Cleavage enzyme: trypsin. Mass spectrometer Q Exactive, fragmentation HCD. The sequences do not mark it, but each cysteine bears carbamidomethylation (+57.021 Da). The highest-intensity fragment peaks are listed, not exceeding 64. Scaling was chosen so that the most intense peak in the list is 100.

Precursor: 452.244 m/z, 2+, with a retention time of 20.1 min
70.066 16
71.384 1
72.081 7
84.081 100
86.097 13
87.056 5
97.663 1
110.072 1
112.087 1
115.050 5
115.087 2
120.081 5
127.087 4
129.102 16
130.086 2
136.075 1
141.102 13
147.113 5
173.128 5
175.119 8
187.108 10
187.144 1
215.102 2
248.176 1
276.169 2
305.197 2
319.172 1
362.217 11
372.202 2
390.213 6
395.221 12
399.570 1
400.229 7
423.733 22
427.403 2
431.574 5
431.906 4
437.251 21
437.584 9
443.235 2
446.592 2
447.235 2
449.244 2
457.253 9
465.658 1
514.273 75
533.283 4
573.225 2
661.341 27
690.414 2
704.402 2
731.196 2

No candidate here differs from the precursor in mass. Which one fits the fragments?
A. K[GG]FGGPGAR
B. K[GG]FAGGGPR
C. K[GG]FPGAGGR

Answer: A
Matched b and y ions: 7 for A, 5 for B and 4 for C.

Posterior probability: 99%
Identified fragments: [(175.12, "y1"), (400.23, "y4"), (457.25, "y5"), (514.27, "y6"), (661.34, "y7"), (390.21, "b2"), (447.24, "b3"), (372.20, "b2-18"), (362.22, "a2"), (443.24, "p-18^2"), (70.07, "imm(P)"), (112.09, "imm(R-17)"), (120.08, "imm(F)")]